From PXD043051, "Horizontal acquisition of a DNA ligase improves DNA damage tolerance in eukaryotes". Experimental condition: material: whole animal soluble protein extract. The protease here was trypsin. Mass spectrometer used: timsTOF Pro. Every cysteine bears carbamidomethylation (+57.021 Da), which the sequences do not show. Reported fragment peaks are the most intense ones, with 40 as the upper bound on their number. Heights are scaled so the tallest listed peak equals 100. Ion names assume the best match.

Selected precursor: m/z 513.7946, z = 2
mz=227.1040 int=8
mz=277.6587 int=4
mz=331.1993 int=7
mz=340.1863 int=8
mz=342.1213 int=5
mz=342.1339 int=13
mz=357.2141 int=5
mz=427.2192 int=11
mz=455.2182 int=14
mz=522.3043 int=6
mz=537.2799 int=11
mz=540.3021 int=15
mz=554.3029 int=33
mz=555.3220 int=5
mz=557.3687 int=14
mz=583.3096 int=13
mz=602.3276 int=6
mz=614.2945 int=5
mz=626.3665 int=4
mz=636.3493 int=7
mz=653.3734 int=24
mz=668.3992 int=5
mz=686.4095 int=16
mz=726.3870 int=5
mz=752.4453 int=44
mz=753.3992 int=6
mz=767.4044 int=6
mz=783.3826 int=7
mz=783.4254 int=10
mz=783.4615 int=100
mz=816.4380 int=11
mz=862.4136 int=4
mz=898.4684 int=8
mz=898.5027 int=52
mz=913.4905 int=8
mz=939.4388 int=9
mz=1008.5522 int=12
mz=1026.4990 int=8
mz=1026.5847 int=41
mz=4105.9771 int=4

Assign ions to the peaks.
227.1040: b2-NH3, 331.1993: y3, 340.1863: b6-NH3++, 540.3021: int PEIIS, 557.3687: y5, 583.3096: b5, 668.3992: y6-H2O, 686.4095: y6, 783.4254: b7, 783.4615: y7, 1026.5847: precursor

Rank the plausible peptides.
KDPEIISPK
Posterior probability: 0.99

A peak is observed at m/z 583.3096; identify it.
The peak at m/z 583.3096 is b5: the first 5 residues (KDPEI), charge 1+.

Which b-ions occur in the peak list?
b5 and b7.

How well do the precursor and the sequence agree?
The deviation from the calculated m/z of 513.7951 is -1.0 ppm.